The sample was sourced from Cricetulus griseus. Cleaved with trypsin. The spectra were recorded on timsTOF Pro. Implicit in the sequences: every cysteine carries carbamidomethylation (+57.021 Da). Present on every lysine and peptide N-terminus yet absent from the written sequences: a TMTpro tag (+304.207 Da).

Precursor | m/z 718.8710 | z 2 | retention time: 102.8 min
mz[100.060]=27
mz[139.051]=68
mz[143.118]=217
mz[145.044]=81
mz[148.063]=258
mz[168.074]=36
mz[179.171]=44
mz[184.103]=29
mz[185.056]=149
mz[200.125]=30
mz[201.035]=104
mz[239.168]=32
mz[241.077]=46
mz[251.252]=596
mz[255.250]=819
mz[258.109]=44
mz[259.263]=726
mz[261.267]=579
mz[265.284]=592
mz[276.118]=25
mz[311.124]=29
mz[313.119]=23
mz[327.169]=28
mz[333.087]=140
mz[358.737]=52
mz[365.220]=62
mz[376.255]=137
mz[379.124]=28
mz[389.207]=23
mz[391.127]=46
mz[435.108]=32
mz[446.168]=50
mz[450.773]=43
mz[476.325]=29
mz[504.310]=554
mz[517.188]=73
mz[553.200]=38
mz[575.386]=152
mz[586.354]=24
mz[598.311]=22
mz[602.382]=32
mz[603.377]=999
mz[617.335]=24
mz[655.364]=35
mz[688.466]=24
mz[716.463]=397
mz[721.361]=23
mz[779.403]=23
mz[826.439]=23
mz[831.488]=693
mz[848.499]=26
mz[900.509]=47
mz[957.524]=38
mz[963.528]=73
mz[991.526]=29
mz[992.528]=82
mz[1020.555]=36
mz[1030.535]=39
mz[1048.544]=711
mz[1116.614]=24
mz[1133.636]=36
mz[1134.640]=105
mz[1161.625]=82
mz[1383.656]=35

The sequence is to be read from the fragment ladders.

A neutral mass of 1435.727 Da follows from the precursor at m/z 718.8710 with charge 2+.

Reading the y ions from the C-terminus, with water plus a proton (19.018) as the start:
y1 148.063: +129.045 = E
y2 276.118: +128.055 = Q
y3 389.207: +113.089 = L/I
From the end of the y ladder to the whole peptide (MH+): 1047.53 = an unread stretch

Start at 1.007 (a proton) and follow the b series from the N-terminus:
b1 376.255: +375.248 = A with the terminal +304.21
b2 504.310: +128.055 = Q
b3 603.377: +99.067 = V
b4 716.463: +113.086 = L/I
b5 831.488: +115.025 = D
b6 991.526: +160.038 = C(+57.02)
b7 1048.544: +57.018 = G
b8 1161.625: +113.081 = L/I
Difference between MH+ less water and the last b ion: 257.10 = a gap that fits A + W, or C(+57.02) + P, or E + Q (order open)

Matched peptide: AQVLDCGLQE. Calculated mass: 1435.730 Da. The mass differences alone cannot distinguish L from I.

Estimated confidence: near certain, 99%
Fragment ions: 148.063 -> y1; 258.109 -> y2-H2O; 276.118 -> y2; 333.087 -> DCG internal; 376.255 -> b1; 389.207 -> y3; 446.168 -> LDCG internal; 504.310 -> b2; 575.386 -> a3; 586.354 -> b3-NH3; 603.377 -> b3; 688.466 -> a4; 716.463 -> b4; 831.488 -> b5; 963.528 -> a6; 991.526 -> b6; 1030.535 -> b7-H2O; 1048.544 -> b7; 1133.636 -> a8; 1161.625 -> b8